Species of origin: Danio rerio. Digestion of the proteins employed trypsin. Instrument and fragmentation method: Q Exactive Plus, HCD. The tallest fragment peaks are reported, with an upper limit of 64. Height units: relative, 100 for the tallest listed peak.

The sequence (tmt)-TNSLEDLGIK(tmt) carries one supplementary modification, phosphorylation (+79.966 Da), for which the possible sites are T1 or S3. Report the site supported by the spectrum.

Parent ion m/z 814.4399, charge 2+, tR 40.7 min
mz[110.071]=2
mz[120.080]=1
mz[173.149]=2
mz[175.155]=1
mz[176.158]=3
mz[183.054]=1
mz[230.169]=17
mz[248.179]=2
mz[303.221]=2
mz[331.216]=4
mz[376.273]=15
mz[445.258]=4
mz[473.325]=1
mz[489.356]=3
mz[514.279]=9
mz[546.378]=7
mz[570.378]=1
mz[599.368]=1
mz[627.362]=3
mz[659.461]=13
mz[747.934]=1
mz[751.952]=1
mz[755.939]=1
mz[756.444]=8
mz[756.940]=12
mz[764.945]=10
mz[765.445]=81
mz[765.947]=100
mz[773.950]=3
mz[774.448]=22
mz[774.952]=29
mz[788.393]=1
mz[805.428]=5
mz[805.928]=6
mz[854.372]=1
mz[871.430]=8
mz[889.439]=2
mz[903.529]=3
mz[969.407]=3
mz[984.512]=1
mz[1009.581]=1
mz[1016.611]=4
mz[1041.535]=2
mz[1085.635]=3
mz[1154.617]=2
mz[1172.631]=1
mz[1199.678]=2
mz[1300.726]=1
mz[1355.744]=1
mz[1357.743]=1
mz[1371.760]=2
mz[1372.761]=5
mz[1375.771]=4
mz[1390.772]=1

Ion(s) b(1) at 331.216 and b(2) at 445.258: match for S3, no match for T1. The modification lies on S3, hence (tmt)-TNS(ph)LEDLGIK(tmt).

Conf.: 0.99
Marked peaks: cleaved tag (230.169) | a(1) (303.221) | b(1) (331.216) | y(1) (376.273) | b(2) (445.258) | y(2) (489.356) | b(3)-H3PO4 (514.279) | y(3) (546.378) | b(4)-H3PO4 (627.362) | y(4) (659.461) | p-H3PO4^2 (765.445) | p-H3PO4^2 13C (765.947) | p-H2O^2 (805.428) | p-NH3^2 (805.928) | b(5) (854.372) | b(6)-H3PO4 (871.430) | y(6) (903.529) | b(6) (969.407) | b(7)-H3PO4 (984.512) | y(7) (1016.611) | b(8)-H3PO4 (1041.535) | y(8)-H3PO4 (1085.635) | b(9)-H3PO4 (1154.617) | y(9)-H3PO4 (1199.678)